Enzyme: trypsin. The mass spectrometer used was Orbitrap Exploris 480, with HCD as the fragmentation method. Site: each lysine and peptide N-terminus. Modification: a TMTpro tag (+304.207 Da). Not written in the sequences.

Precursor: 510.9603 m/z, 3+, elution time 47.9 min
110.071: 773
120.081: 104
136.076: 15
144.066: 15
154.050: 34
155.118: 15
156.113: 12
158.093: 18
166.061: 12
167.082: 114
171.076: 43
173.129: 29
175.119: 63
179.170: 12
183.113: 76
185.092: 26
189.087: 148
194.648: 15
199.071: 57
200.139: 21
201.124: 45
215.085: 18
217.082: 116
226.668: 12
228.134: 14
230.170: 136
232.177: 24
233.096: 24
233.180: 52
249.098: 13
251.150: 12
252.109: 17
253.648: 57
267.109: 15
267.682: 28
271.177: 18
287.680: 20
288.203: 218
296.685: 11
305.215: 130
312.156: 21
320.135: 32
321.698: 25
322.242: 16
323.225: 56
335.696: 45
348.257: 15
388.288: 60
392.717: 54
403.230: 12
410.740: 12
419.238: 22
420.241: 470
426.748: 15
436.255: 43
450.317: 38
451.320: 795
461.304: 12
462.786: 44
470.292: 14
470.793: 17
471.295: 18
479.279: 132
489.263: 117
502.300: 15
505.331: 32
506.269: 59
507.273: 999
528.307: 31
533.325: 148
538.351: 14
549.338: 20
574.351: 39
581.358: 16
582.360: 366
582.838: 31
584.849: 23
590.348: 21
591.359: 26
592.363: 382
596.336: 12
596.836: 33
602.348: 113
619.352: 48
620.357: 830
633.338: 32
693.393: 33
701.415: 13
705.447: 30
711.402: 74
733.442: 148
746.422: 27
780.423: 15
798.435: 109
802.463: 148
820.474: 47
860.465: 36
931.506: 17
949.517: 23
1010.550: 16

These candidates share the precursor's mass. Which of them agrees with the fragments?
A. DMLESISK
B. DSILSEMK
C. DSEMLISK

The answer is B, DSILSEMK. Matching the b and y ions to the spectrum gives 3 for A, 10 for B and 4 for C.

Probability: 0.99
Assignments: [(507.273, "b(2)"), (620.357, "b(3)"), (451.320, "y(1)"), (420.241, "b(1)"), (592.363, "a(3)"), (582.360, "y(2)"), (802.463, "b(5)-H2O"), (733.442, "b(4)"), (189.087, "internal SE-CO"), (479.279, "a(2)"), (305.215, "intact tag"), (489.263, "b(2)-H2O"), (217.082, "internal SE"), (602.348, "b(3)-H2O"), (798.435, "y(4)"), (183.113, "internal SI-H2O"), (711.402, "y(3)"), (199.071, "internal SE-H2O"), (820.474, "b(5)"), (201.124, "internal SI"), (693.393, "y(3)-H2O"), (705.447, "a(4)"), (173.129, "internal SI-CO"), (949.517, "b(6)"), (931.506, "b(6)-H2O"), (780.423, "y(4)-H2O")]